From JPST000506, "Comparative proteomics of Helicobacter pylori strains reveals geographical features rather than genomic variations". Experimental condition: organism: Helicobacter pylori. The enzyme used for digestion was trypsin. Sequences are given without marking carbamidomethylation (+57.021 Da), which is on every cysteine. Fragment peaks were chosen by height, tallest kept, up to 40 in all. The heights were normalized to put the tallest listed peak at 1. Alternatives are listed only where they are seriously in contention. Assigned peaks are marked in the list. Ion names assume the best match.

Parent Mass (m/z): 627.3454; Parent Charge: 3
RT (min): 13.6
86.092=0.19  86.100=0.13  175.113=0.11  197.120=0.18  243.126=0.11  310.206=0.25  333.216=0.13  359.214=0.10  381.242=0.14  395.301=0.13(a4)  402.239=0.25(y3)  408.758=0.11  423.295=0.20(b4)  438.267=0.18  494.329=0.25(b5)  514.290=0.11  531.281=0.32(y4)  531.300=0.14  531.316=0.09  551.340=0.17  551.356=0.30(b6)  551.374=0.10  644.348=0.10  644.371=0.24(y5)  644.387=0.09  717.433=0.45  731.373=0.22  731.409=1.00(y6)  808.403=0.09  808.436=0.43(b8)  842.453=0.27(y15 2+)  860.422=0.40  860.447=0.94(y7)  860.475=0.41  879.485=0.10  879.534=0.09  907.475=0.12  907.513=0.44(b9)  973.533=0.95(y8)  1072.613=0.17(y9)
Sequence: PVLIAGPCVIESLENLR
P(correct): 0.99
Also possible: none
Mods: only the fixed ones; Molecular formula: C83H142N22O25S; Intensity explained: 58%; Backbone bonds with an ion: 11 of 16; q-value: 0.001; Taxon: Helicobacter pylori